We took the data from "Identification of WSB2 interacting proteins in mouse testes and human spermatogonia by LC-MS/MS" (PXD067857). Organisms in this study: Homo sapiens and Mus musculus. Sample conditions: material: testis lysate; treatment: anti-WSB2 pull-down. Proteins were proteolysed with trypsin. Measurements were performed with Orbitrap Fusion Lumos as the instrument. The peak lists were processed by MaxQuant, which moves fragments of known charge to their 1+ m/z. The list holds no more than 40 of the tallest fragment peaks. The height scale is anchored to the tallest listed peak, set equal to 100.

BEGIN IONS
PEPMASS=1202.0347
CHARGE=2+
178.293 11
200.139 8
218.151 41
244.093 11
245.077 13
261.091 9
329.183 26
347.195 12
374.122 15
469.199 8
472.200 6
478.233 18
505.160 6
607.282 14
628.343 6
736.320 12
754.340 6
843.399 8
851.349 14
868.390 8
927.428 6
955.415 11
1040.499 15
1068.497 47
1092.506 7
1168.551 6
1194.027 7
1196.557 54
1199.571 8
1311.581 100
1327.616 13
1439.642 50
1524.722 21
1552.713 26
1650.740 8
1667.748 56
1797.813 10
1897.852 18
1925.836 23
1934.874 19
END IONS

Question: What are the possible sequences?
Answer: [Gln->pyro-Glu]-QLEDERNSLQDQLDEEMEAK
Confidence in the match: near certain, 99%
Also possible: -

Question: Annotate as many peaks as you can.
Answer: 1311.581 (b11), 1667.748 (b14), 1196.557 (b10), 1439.642 (b12), 1068.497 (b9), 218.151 (y2), 329.183 (y3-18), 1552.713 (b13), 1925.836 (b16), 1934.874 (y16), 478.233 (y4), 1897.852 (a16), 374.122 (internal EDE), 1040.499 (a9), 851.349 (y7), 607.282 (y5), 245.077 (internal ED), 347.195 (y3), 736.320 (y6), 244.093 (internal QD), 955.415 (b8), 261.091 (internal EM), 200.139 (y2-18), 469.199 (b4), 868.390 (b7), 1650.740 (b14-17), 1092.506 (y9), 754.340 (b6), 505.160 (internal DEEM)

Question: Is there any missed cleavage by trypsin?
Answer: 1 found, after R6.

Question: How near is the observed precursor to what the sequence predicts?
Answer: theoretical_mz=1202.0345; error=+0.2 ppm.